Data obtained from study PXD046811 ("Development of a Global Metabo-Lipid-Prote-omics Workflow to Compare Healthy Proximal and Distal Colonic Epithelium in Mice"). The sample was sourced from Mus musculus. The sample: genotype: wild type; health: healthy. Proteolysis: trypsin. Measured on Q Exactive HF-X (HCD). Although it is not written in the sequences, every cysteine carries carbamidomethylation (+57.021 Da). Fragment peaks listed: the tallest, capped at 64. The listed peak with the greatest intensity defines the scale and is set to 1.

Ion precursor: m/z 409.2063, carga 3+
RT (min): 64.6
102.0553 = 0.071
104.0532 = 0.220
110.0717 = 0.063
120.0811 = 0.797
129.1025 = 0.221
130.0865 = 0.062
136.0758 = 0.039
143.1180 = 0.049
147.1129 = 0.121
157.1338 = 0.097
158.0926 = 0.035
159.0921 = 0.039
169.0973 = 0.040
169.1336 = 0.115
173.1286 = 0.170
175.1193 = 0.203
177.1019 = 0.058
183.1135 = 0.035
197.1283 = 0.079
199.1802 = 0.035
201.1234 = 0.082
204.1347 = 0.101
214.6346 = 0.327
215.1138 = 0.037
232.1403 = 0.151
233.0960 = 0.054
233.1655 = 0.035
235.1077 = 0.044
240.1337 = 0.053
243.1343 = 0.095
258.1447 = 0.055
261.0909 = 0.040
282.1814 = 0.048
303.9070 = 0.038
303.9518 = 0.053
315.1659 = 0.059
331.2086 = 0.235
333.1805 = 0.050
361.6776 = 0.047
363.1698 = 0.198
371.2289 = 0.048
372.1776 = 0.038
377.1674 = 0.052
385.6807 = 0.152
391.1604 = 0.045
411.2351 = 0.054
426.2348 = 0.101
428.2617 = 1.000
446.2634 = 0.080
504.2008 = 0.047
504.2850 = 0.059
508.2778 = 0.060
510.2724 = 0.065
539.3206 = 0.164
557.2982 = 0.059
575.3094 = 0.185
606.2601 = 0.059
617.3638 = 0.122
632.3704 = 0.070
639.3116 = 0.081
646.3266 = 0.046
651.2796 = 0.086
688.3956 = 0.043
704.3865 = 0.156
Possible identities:
#1 MEKDFFPVGR (99%)
Elemental formula: C56H84N14O15S
Calculated mass: 1224.5961 Da
Mass error: +0.8 ppm
Bond coverage: 6 of 9
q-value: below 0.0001
Protein's organism: Mus musculus
Measured neutral mass: 1224.597 Da
Peak identities: 102.0553 is immonium E, 104.0532 is immonium M, 120.0811 is immonium F, 158.0926 is y1-NH3, 169.1336 is internal PV-CO, 175.1193 is y1, 197.1283 is internal PV, 214.6346 is y4++, 215.1138 is y2-NH3, 232.1403 is y2, 233.0960 is a2, 240.1337 is internal EK-H2O, 258.1447 is internal EK, 261.0909 is b2, 331.2086 is y3, 411.2351 is y4-NH3, 428.2617 is y4, 651.2796 is b5